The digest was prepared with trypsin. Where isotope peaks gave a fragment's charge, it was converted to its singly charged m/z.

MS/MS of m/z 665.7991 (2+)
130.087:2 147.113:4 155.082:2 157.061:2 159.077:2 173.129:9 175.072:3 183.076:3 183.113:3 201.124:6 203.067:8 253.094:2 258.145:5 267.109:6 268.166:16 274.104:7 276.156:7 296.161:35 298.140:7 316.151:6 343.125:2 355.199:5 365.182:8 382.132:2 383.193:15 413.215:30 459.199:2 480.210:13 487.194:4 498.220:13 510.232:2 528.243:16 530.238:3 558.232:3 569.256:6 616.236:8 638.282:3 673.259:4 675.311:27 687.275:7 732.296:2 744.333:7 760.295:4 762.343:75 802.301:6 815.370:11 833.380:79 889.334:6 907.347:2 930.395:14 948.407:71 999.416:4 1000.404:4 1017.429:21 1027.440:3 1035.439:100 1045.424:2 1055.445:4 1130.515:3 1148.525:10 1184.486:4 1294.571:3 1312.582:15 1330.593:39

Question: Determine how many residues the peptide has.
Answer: Number of residues: 12.

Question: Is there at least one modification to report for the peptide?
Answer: Yes. To report: cyclisation to pyroglutamate on the N-terminus.

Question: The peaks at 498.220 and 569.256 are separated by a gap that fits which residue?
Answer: A difference of 71.036 is observed; it matches alanine (A), residue mass 71.037.

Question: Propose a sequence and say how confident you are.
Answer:
#1 (pyro)-QALSDASFDHEK (confidence 0.99)

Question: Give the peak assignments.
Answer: 130.09 [y1-17] | 147.11 [y1] | 155.08 [a2] | 159.08 [internal AS] | 173.13 [internal LS-28] | 175.07 [internal SD-28] | 183.08 [b2] | 183.11 [internal LS-18] | 201.12 [internal LS] | 203.07 [internal SD] | 253.09 [internal DH] | 258.15 [y2-18] | 267.11 [internal HE] | 268.17 [a3] | 274.10 [internal SDA] | 276.16 [y2] | 296.16 [b3] | 298.14 [internal LSD-18] | 316.15 [internal LSD] | 355.20 [a4] | 365.18 [b4-18] | 383.19 [b4] | 413.22 [y3] | 480.21 [b5-18] | 487.19 [internal SFDH] | 498.22 [b5] | 510.23 [y4-18] | 528.24 [y4] | 569.26 [b6] | 638.28 [b7-18] | 675.31 [y5] | 744.33 [y6-18] | 762.34 [y6] | 815.37 [y7-18] | 833.38 [y7] | 930.40 [y8-18] | 948.41 [y8] | 1017.43 [y9-18] | 1035.44 [y9] | 1055.45 [b10] | 1130.52 [y10-18] | 1148.53 [y10] | 1184.49 [b11] | 1330.59 [p]

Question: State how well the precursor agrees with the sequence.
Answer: The theoretical m/z is 665.7991, which gives an error of 0.0 ppm.

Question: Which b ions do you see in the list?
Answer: b2, b3, b4, b5, b6, b10 and b11.